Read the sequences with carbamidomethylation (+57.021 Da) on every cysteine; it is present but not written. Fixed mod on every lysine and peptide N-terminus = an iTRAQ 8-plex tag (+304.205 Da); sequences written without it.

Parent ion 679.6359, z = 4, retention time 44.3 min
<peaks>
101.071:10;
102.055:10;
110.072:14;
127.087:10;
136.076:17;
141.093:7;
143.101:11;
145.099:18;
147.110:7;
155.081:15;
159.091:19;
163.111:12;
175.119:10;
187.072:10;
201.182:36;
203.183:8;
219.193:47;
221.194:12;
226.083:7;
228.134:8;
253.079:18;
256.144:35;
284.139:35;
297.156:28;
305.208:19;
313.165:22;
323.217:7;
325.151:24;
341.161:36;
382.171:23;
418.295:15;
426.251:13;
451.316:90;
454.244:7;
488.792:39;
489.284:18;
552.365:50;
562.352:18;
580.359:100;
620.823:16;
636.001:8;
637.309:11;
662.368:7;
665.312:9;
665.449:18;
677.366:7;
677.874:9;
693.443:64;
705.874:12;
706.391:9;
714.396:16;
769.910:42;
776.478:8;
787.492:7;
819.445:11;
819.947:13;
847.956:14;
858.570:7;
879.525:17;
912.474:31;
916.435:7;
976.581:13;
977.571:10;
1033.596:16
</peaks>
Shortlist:
* IEDVQVHDLGQVGEVQITK - 0.99
Modifications: only the fixed ones
Elemental formula: C105[13C]14H199N31[15N]2O38
Calculated monoisotopic mass: 2714.5064 Da
Mass error: +3.0 ppm
Intensity explained: 38%
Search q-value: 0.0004
Order not shown by the fragments: E2-D3, V4-D8, V15-Q16
Ions assigned:
580.359,y(8)-H2O^2+
451.316,y(1)
552.365,y(2)
769.910,b(11)^2+
912.474,b(14)^2+
665.449,y(3)
620.823,b(8)^2+
418.295,b(1)
847.956,b(13)^2+
110.072,imm H
819.947,b(12)^2+ isotope
705.874,b(10)^2+
819.445,b(12)^2+
101.071,imm Q
102.055,imm E
677.874,b(9)^2+ isotope
776.478,y(4)-NH3
677.366,b(9)^2+
662.368,b(3)

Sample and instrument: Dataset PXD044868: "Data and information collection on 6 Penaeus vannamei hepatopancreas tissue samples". Sample species: Penaeus vannamei. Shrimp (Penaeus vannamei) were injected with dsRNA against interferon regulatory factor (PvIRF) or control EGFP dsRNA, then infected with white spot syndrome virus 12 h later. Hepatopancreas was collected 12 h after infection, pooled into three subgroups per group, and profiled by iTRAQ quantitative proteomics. The digestion used trypsin. The instrument was Q Exactive HF.